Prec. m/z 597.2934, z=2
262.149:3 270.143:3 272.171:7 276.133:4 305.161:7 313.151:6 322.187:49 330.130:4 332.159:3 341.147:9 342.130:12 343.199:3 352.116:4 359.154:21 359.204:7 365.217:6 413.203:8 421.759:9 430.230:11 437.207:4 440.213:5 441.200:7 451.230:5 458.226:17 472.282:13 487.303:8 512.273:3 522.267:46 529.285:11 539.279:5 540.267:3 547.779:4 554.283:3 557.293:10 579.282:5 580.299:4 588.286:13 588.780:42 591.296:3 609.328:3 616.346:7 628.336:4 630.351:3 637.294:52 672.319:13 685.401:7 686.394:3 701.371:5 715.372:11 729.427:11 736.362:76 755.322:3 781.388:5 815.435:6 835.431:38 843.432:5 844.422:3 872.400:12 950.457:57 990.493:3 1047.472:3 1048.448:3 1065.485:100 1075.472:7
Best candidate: KDDVVDAEFR (very high, 99%)
Monoisotopic mass: 1192.5724 Da | Precursor mass error: -0.1 ppm | Protein: Chaperone protein DnaK (dnaK, A0AAE6KSK2) | Location: 625-634 | Species: Myxococcus xanthus | Order not shown by the fragments: F9-R10
Interpreted peaks: b5-H2O++ (270.143), y2-NH3 (305.161), y2 (322.187), int DDV (330.130), b3-H2O (341.147), b3-NH3 (342.130), b3 (359.154), a4 (430.230), b4-H2O (440.213), b4-NH3 (441.200), y3 (451.230), b4 (458.226), y4 (522.267), b5-H2O (539.279), b5-NH3 (540.267), b5 (557.293), prec-H2O++ (588.286), prec-NH3++ (588.780), y5 (637.294), b6 (672.319), y6 (736.362), y7 (835.431), b8 (872.400), y8 (950.457), y9-H2O (1047.472), y9 (1065.485)

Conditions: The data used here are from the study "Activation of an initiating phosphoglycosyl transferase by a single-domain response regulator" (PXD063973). The specimen is from Myxococcus xanthus DK 1622. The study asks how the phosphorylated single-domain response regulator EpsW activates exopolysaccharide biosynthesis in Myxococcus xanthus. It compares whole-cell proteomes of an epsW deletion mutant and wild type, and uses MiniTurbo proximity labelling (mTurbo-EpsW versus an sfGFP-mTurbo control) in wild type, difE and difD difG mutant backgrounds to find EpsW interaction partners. Sample conditions: strain: DK1622 background; material: cells. Proteins were cut into peptides with trypsin. Mass spectrometer: Orbitrap Exploris 480. Fragmentation method: HCD.